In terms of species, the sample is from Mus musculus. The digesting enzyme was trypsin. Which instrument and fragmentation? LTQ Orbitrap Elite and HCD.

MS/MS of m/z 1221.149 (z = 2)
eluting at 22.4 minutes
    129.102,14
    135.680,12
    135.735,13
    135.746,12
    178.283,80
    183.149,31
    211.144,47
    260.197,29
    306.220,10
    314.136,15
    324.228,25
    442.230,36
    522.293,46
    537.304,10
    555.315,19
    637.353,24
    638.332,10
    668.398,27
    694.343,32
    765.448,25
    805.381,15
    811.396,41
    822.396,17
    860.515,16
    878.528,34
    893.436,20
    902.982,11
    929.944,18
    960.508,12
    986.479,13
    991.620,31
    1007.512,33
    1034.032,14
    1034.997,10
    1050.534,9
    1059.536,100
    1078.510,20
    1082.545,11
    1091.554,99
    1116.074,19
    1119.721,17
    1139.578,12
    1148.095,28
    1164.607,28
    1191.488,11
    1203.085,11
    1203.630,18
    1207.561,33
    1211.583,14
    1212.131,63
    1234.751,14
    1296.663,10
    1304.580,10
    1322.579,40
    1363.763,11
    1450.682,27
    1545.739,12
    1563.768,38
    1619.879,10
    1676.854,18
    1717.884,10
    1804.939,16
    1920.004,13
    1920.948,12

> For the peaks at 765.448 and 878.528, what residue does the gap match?
Gap 113.080: leucine or isoleucine (L/I), residue mass 113.084.

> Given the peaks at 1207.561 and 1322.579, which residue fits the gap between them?
The separation is 115.018, consistent with aspartate (D) at residue mass 115.027.

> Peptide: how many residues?
Its length is 22 residues.

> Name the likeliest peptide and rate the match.
LPLPTDKILKDEGQAQGDFDIK
Assignment confidence: 99%

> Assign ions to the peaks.
1059.536 y19++
1091.554 b20++
1212.131 p-H2O++
211.144 b2
522.293 y4
1322.579 y12
1563.768 y14
442.230 PTDK internal
878.528 b8
1207.561 y11
694.343 y6
183.149 a2
991.620 b9
260.197 y2
1164.607 y21++
1148.095 b21++
668.398 PTDKIL internal
1450.682 y13
765.448 b7
324.228 b3
637.353 b6
893.436 y8
1078.510 y10
1116.074 y20++
555.315 PTDKI internal
1676.854 y15
1119.721 b10
822.396 y7
860.515 b8-H2O
1804.939 y16
805.381 y7-NH3
314.136 PTD internal
1034.032 b19++
1234.751 b11
129.102 y1-H2O
1920.004 b18
960.508 b18++
1139.578 b21-NH3++
1545.739 y14-H2O
902.982 b17++
1363.763 b12
1082.545 b20-H2O++
306.220 b3-H2O
1619.879 b15
1304.580 y12-H2O
1050.534 y19-H2O++

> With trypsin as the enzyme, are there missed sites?
2 found, after K7 and K10.

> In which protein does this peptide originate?
Tudor domain-containing protein 7 (Tdrd7, Q8K1H1), residues 394 to 415.

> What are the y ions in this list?
y2, y4, y6, y7, y8, y10, y11, y12, y13, y14, y15, y16, y19, y20 and y21.